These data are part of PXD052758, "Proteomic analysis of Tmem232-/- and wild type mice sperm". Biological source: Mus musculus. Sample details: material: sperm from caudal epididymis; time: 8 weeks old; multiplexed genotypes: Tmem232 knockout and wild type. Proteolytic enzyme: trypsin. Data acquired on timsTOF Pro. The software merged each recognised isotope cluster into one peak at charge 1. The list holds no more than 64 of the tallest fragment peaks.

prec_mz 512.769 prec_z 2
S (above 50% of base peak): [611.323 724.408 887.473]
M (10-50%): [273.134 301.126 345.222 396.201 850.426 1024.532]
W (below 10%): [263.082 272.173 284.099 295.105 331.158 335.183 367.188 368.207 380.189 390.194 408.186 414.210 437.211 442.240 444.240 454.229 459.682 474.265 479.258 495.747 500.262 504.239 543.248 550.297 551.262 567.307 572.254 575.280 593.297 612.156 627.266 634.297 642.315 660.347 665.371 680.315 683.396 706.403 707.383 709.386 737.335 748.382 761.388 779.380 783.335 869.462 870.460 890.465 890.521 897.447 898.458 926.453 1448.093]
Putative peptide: HYLHEVAR 99%
PTMs: none
Elemental formula: C46H69N15O12
Theoretical neutral mass: 1023.5250 Da
Matched intensity: 81%
Protein: Albumin (Alb, P07724)
Neutral mass: 1023.523 Da
Peptide ends: one end was not made by the enzyme
Residues whose order the peaks leave open: none
Fragment ions:
  345.22 y3
  474.27 y4
  611.32 y5
  724.41 y6
  887.47 y7
  444.24 y7 2+
  301.13 b2
  414.21 b3
  551.26 b4
  680.32 b5
  779.38 b6
  390.19 b6 2+
  850.43 b7
  706.40 y6-H2O
  707.38 y6-NH3
  869.46 y7-H2O
  396.20 b3-H2O
  273.13 a2
  1024.53 parent
  380.19 int. LHE
  437.21 int. HEVA
  479.26 int. LHEV